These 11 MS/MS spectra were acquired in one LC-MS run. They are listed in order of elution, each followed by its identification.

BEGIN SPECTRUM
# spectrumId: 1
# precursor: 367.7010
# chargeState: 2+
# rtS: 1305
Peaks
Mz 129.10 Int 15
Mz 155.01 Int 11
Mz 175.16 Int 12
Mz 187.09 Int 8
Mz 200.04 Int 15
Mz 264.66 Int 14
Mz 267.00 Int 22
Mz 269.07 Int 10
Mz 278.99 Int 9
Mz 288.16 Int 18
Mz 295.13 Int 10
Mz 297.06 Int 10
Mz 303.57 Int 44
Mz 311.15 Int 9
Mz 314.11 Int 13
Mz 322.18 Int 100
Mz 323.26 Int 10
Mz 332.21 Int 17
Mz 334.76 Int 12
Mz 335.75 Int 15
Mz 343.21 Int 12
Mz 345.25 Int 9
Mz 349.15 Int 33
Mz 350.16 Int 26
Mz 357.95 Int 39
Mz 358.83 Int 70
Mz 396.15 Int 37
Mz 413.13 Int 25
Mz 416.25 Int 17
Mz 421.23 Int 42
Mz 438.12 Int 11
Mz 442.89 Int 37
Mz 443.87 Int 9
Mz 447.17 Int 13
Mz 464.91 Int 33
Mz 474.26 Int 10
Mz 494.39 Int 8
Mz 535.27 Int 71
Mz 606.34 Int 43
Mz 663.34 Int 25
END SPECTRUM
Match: AGANVFR
P(correct): 0.99
PTMs: none
Bond coverage: 6 of 6
Assigned peaks:
  129.10 b2
  175.16 y1
  200.04 b3
  297.06 b4-NH3
  303.57 y5²⁺
  314.11 b4
  322.18 y2
  332.21 y6²⁺
  358.83 precursor-H2O²⁺
  396.15 b5-NH3
  413.13 b5
  421.23 y3
  535.27 y4
  606.34 y5
  663.34 y6

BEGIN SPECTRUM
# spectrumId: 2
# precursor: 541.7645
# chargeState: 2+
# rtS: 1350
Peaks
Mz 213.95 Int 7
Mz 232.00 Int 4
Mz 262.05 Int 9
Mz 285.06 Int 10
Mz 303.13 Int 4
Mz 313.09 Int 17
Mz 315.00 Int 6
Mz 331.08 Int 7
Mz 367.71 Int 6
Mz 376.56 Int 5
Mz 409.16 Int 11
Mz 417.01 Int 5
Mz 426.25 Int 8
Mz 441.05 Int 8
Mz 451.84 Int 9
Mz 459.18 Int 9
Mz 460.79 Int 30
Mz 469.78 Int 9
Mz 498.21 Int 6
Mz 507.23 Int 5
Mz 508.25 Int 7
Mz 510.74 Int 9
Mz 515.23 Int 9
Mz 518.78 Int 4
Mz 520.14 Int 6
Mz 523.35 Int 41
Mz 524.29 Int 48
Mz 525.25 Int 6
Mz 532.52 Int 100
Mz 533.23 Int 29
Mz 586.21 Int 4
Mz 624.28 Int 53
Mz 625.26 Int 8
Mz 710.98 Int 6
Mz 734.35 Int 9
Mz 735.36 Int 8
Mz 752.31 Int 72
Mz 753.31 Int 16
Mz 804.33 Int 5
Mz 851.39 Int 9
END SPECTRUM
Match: SGSVQTNFSR
P(correct): 0.99
PTMs: none
Bond coverage: 8 of 9
Assigned peaks:
  213.95 b3-H2O
  232.00 b3
  262.05 y2
  303.13 a4
  313.09 b4-H2O
  331.08 b4
  376.56 y6²⁺
  409.16 y3
  426.25 y7²⁺
  459.18 b5
  460.79 y8-H2O²⁺
  469.78 y8²⁺
  498.21 y9²⁺
  523.35 y4
  532.52 precursor-H2O²⁺
  624.28 y5
  625.26 y5+i
  734.35 y6-H2O
  752.31 y6
  753.31 y6+i
  804.33 b8-NH3
  851.39 y7

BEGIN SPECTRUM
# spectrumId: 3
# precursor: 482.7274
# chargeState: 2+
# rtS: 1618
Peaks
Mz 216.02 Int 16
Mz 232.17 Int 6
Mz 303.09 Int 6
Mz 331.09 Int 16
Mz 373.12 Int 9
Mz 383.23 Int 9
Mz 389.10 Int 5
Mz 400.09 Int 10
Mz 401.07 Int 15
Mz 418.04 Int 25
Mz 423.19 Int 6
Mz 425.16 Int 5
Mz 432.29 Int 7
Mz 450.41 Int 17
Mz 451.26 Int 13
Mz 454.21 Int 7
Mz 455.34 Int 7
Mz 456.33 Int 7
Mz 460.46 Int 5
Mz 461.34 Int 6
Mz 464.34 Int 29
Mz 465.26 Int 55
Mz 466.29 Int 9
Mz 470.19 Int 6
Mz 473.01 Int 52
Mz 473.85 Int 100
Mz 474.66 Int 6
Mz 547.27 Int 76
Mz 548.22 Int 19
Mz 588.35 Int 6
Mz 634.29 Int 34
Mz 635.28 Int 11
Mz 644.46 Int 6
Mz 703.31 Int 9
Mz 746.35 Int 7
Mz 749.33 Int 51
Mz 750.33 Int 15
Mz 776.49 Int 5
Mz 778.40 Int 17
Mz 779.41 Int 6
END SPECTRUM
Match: TNDSPFAGR
P(correct): 0.99
PTMs: none
Bond coverage: 5 of 8
Assigned peaks:
  216.02 b2
  232.17 y2
  331.09 b3
  400.09 b4-H2O
  401.07 b4-NH3
  418.04 b4
  423.19 y8-H2O²⁺
  450.41 y4
  473.85 precursor-H2O²⁺
  547.27 y5
  548.22 y5+i
  634.29 y6
  635.28 y6+i
  749.33 y7
  750.33 y7+i

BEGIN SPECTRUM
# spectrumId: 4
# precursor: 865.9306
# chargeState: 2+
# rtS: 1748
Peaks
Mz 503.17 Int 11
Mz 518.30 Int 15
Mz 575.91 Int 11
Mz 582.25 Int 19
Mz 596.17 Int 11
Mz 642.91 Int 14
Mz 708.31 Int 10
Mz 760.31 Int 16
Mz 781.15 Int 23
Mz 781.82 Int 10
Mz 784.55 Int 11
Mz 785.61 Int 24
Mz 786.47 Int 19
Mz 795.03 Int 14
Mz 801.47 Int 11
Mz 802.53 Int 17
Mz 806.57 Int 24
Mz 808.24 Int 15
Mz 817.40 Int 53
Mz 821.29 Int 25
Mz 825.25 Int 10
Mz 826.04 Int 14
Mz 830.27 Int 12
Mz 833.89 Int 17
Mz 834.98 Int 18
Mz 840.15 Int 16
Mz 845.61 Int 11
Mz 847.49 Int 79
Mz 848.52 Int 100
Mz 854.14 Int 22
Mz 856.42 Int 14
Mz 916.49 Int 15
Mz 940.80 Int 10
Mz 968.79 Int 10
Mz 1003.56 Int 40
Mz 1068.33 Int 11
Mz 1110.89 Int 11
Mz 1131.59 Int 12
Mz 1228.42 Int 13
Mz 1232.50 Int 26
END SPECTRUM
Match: AVEGAATQSVGNQEEIK
P(correct): 0.99
PTMs: none
Bond coverage: 8 of 16
Assigned peaks:
  518.30 y4
  582.25 b7-H2O
  760.31 y6
  781.15 y15²⁺
  817.40 y7
  916.49 y8
  1003.56 y9
  1131.59 y10
  1232.50 y11

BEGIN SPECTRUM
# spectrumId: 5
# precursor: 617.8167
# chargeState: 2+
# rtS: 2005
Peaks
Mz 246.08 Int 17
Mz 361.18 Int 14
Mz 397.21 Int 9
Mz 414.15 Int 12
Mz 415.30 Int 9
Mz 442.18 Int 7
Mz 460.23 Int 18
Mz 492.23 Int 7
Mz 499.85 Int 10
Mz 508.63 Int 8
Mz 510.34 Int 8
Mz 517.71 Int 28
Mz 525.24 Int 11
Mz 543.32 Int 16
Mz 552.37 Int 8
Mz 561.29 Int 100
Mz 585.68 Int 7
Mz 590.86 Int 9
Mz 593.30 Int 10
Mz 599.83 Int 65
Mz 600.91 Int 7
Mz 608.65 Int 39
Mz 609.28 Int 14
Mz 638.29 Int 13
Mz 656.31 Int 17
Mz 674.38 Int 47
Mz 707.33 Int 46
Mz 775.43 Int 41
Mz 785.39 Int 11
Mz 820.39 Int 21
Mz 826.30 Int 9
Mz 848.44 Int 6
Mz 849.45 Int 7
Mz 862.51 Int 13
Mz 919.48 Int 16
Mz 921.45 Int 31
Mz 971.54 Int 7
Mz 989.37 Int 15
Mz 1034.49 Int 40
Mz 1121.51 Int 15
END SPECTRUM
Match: ISDGSTITVDAR
P(correct): 0.99
PTMs: none
Bond coverage: 8 of 11
Assigned peaks:
  246.08 y2
  361.18 y3
  442.18 b5-H2O
  460.23 b5 or y4
  517.71 y10²⁺
  543.32 y5-H2O or b6-H2O
  552.37 y11-H2O²⁺
  561.29 y5 or b6
  608.65 precursor-H2O²⁺
  656.31 b7-H2O
  674.38 y6
  775.43 y7
  862.51 y8
  919.48 y9
  971.54 b10-H2O
  989.37 b10
  1034.49 y10
  1121.51 y11

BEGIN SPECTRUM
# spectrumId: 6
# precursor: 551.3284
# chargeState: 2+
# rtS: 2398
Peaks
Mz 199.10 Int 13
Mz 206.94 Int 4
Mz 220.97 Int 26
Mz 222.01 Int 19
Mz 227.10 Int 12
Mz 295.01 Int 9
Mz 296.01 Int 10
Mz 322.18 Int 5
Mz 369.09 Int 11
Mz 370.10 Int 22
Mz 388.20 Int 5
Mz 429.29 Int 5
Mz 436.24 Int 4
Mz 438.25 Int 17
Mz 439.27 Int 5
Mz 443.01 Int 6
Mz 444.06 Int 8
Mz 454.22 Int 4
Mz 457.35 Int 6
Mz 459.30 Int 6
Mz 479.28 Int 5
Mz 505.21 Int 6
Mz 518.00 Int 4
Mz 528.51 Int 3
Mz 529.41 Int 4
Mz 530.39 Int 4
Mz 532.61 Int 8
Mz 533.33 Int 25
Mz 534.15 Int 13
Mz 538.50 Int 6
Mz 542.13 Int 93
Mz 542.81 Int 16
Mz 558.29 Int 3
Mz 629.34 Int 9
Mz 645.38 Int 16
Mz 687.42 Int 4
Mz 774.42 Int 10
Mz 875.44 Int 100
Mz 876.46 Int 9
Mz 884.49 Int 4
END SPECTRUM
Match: LITEVSAAVAK
P(correct): 0.99
PTMs: none
Bond coverage: 6 of 10
Assigned peaks:
  199.10 a2
  227.10 b2
  388.20 y4
  429.29 a4
  438.25 y9²⁺
  457.35 b4
  459.30 y5
  542.13 precursor-H2O²⁺
  645.38 y7
  774.42 y8
  875.44 y9
  876.46 y9+i
  884.49 b9

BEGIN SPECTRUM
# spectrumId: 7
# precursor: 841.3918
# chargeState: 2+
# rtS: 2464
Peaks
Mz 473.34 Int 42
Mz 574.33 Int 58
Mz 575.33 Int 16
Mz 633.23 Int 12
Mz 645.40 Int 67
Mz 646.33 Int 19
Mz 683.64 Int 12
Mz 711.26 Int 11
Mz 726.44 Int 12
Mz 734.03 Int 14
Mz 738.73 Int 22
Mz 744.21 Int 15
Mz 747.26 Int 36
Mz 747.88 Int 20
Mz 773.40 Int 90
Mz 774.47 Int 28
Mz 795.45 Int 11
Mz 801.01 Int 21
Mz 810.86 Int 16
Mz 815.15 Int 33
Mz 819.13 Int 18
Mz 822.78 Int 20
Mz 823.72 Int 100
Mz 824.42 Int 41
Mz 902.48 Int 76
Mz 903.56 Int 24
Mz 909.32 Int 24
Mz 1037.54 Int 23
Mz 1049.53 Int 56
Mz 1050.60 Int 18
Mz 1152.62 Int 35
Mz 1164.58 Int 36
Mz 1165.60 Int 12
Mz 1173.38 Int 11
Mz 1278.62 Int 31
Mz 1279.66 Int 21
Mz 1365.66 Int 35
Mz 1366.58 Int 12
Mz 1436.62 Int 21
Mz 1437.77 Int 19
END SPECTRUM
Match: STGASNDFEQATNIAR
P(correct): 0.99
PTMs: none
Bond coverage: 10 of 15
Assigned peaks:
  473.34 y4
  574.33 y5
  575.33 y5+i
  633.23 b7
  645.40 y6
  646.33 y6+i
  683.64 y12²⁺
  747.26 y14²⁺
  773.40 y7
  774.47 y7+i
  902.48 y8
  903.56 y8+i
  909.32 b9
  1037.54 b10
  1049.53 y9
  1050.60 y9+i
  1164.58 y10
  1165.60 y10+i
  1278.62 y11
  1279.66 y11+i
  1365.66 y12
  1366.58 y12+i
  1436.62 b14 or y13

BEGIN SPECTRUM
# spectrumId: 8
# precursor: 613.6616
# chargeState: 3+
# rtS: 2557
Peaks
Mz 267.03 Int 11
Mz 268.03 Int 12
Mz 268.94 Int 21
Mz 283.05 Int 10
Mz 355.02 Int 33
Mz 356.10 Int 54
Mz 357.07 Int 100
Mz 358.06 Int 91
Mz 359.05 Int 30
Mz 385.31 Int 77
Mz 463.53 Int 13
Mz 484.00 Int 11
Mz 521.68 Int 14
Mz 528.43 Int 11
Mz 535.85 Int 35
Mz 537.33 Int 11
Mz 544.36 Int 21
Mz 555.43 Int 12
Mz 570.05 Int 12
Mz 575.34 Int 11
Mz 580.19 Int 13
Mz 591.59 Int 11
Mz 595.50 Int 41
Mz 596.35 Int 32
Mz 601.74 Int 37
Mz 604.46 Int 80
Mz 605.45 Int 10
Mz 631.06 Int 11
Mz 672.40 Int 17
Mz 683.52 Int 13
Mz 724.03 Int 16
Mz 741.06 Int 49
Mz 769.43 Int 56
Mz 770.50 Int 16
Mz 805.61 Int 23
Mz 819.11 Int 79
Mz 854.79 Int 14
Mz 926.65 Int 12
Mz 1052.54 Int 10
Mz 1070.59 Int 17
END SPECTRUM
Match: IAGVDVQTAGGTPGAGAQIR
P(correct): 0.90
PTMs: none
Bond coverage: 5 of 19
Assigned peaks:
  385.31 y8²⁺
  484.00 y11-H2O²⁺
  528.43 y12²⁺
  535.85 b12²⁺
  537.33 b6-H2O
  544.36 y5
  555.43 b6
  570.05 y13-H2O²⁺
  575.34 b13-H2O²⁺
  672.40 y7
  683.52 b7 or y15-H2O²⁺
  769.43 y8
  770.50 y8+i
  1052.54 b12-H2O
  1070.59 b12

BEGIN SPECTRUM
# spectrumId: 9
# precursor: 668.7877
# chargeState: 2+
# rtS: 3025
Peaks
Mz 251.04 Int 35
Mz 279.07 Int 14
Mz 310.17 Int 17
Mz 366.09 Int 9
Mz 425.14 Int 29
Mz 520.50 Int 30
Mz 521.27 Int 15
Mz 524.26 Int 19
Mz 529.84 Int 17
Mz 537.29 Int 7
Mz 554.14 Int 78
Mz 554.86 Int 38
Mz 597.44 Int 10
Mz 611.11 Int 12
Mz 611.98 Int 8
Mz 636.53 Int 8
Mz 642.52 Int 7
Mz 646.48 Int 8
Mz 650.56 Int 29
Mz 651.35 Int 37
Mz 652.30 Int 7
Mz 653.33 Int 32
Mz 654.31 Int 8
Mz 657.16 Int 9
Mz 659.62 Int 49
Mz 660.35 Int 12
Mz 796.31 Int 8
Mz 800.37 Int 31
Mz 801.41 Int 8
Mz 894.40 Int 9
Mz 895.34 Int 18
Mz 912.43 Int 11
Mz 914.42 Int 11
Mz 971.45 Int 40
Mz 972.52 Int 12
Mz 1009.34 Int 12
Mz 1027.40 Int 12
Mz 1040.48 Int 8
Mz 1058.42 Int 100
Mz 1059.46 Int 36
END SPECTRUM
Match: DYSGNFEVDYK
P(correct): 0.99
PTMs: none
Bond coverage: 8 of 10
Assigned peaks:
  251.04 a2
  279.07 b2
  310.17 y2
  366.09 b3
  425.14 y3
  524.26 y4
  529.84 y9²⁺
  537.29 b5
  653.33 y5
  654.31 y5+i
  659.62 precursor-H2O²⁺
  796.31 b7-NH3
  800.37 y6
  801.41 y6+i
  894.40 b8-H2O
  895.34 b8-NH3
  912.43 b8
  914.42 y7
  971.45 y8
  972.52 y8+i
  1009.34 b9-H2O
  1027.40 b9
  1040.48 y9-H2O
  1058.42 y9
  1059.46 y9+i

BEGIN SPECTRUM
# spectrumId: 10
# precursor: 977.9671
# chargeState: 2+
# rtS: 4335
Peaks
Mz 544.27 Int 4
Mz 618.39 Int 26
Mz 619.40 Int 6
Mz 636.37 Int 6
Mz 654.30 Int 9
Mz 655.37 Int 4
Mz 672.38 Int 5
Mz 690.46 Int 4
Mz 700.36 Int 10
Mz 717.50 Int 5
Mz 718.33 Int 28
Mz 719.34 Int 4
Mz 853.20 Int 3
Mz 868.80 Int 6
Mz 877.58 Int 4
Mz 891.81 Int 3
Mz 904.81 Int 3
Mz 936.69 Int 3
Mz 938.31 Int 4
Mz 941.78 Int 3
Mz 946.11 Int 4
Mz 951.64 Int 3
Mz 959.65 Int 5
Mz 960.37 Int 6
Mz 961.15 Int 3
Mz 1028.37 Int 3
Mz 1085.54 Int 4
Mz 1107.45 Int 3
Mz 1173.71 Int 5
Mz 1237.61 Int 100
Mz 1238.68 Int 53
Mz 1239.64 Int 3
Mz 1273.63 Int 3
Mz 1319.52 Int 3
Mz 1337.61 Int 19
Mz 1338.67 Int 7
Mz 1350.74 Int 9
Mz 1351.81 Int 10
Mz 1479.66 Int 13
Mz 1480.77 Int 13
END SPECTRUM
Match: GDM[Oxidation]GVEIPFM[Oxidation]EVPFVQK
P(correct): 0.90
PTMs: oxidation on M3 and oxidation on M10
Bond coverage: 5 of 16
Assigned peaks:
  618.39 y5
  690.46 a7
  700.36 b7-H2O
  717.50 y6
  718.33 b7
  719.34 b7+i
  1237.61 y10
  1238.68 y10+i
  1319.52 b12-H2O
  1337.61 b12
  1338.67 b12+i
  1350.74 y11
  1479.66 y12
  1480.77 y12+i

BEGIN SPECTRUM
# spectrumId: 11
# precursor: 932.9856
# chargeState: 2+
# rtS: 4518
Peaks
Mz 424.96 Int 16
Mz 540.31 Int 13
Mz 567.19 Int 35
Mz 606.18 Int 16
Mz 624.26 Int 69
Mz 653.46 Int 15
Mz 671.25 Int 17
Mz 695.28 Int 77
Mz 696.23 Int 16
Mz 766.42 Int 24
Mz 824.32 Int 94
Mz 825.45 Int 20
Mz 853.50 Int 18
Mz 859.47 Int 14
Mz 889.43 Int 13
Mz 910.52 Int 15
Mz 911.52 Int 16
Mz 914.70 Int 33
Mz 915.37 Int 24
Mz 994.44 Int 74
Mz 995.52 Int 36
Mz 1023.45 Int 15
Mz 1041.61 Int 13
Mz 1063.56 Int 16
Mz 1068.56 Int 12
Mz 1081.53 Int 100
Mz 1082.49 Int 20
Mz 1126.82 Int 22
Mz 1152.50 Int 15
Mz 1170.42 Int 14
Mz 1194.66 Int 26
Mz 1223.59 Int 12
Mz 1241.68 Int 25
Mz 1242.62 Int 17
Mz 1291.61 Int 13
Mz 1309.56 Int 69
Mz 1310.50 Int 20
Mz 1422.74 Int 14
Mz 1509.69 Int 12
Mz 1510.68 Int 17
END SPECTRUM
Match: EIISIDISGLEAGTQYR
P(correct): 0.99
PTMs: none
Bond coverage: 10 of 16
Assigned peaks:
  567.19 y4
  606.18 y5-H2O
  624.26 y5
  671.25 b6
  695.28 y6
  696.23 y6+i
  766.42 b7-H2O
  824.32 y7
  825.45 y7+i
  853.50 b8-H2O
  859.47 y16-H2O²⁺
  910.52 b9-H2O
  994.44 y9
  995.52 y9+i
  1023.45 b10-H2O
  1041.61 b10
  1063.56 y10-H2O
  1081.53 y10
  1082.49 y10+i
  1152.50 b11-H2O
  1170.42 b11
  1194.66 y11
  1223.59 b12-H2O
  1241.68 b12
  1242.62 b12+i
  1291.61 y12-H2O
  1309.56 y12
  1310.50 y12+i
  1422.74 y13
  1509.69 y14
  1510.68 b15-NH3

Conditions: The protease here was trypsin. The peptide ions were fragmented by CID; the mass spectrometer was LTQ Orbitrap Velos. Fragment m/z values are accurate only to about 0.5.